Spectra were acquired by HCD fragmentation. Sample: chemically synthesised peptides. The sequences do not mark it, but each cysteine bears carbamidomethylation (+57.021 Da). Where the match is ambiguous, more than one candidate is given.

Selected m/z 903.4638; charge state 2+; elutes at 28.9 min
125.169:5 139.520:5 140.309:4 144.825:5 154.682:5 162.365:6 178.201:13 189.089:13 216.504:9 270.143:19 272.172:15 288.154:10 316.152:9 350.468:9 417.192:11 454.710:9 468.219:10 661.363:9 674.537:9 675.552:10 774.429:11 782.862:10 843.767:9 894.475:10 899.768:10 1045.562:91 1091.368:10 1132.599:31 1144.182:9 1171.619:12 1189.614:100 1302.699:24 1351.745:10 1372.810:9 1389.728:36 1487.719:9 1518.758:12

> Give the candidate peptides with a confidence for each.
1. TSVESLGSPSSLSSSKPR [firm, 99%]

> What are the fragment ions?
b2 = 189.089, b3-H2O = 270.143, y2 = 272.172, b3 = 288.154, int(SVE) = 316.152, b4 = 417.192, y6 = 661.363, precursor-H2O++ = 894.475, y10 = 1045.562, y11 = 1132.599, y12-H2O = 1171.619, y12 = 1189.614, y13 = 1302.699, y14 = 1389.728, y15 = 1518.758

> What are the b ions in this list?
b2, b3 and b4.